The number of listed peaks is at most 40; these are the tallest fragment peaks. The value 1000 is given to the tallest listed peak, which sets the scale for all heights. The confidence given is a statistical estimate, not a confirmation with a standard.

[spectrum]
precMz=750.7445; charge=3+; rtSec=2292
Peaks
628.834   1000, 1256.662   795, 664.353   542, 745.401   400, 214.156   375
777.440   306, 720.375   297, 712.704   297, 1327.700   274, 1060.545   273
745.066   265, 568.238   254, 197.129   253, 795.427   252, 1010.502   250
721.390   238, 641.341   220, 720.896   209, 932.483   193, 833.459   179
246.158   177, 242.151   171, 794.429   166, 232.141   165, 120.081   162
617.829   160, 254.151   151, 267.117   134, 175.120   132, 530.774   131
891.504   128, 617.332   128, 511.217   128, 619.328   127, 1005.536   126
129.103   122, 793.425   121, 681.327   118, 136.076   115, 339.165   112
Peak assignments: 794.43 (y7), 617.33 (y12^2), 129.10 (y1-H2O), 254.15 (b3-H2O), 745.07 (prec-NH3^3), 120.08 (Imm-F), 136.08 (Imm-Y), 617.83 (y12^2 isotope), 745.40 (prec-NH3^3 isotope)
Top candidate: ATVVLFEGVTPGAVDYSAVVQK (about even, 60%); or other (about even, 40%)

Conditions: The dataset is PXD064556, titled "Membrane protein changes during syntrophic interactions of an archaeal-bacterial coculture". Species listed for the study: Nitratidesulfovibrio vulgaris str. Hildenborough and Methanococcus maripaludis S2. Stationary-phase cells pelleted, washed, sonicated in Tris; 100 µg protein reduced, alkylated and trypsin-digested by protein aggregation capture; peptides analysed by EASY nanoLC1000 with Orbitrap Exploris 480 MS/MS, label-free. Recorded for this sample: material: whole cells; medium: CCMA medium, anaerobic, 37 °C; time: stationary phase. For digestion, trypsin was used. Instrument used: Orbitrap Exploris 480. Fragmentation used: HCD.